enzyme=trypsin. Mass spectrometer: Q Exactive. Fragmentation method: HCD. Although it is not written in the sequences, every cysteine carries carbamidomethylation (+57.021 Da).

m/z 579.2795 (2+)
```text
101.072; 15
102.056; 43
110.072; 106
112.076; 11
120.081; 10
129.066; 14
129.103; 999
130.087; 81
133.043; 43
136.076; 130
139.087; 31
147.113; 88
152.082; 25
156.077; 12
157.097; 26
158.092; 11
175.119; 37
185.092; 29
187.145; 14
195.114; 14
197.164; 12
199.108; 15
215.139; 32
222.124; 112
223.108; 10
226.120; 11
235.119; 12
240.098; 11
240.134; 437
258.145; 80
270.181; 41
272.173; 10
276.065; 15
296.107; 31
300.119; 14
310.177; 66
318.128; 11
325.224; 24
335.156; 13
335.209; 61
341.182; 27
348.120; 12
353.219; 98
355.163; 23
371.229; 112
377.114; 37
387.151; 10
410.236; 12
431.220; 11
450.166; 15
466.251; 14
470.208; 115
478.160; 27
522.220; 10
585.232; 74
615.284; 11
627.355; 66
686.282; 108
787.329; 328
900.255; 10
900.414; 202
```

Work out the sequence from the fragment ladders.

The precursor's neutral mass is 1156.544 Da, given m/z 579.2795 and charge 2+.

y ladder, starting at 19.018 for water plus a proton, read from the C-terminus:
y1 147.113: +128.095 = K
y2 310.177: +163.064 = Y
y3 470.208: +160.031 = C(+57.02)
y4 585.232: +115.024 = a gap consistent with D
y5 686.282: +101.050 = T
y6 787.329: +101.047 = T
y7 900.414: +113.085 = L/I
How far from the last y ion to MH+? 257.14 = a mass that would fit E + K, or R + T

b ions read from the N-terminal end; the starting point is a proton (1.007):
b2 258.145: +257.138 = a mass that would fit E + K, or R + T
b3 371.229: +113.084 = L/I

From these steps alone: {257.138}LTT{115.024}CYK. L = Leu or Ile.

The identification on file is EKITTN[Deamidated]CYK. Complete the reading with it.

257.138 = EK (calculated 257.138)
115.024 = N[Deamidated] (calculated 115.027)
Peptide mass: 1156.543 Da (calculated).

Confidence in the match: 0.99
Matched peaks: 102.056 (a1), 129.103 (y1-H2O), 130.087 (y1-NH3), 133.043 (imm. C(cam)), 136.076 (imm. Y), 147.113 (y1), 187.145 (int IT-CO), 215.139 (int IT), 240.134 (b2-H2O), 258.145 (b2), 276.065 (int N[Deamidated]C), 300.119 (int TTN[Deamidated]-H2O), 310.177 (y2), 318.128 (int TTN[Deamidated]), 353.219 (b3-H2O), 371.229 (b3), 377.114 (int TN[Deamidated]C), 470.208 (y3), 478.160 (int TTN[Deamidated]C), 585.232 (y4), 686.282 (y5), 787.329 (y6), 900.414 (y7)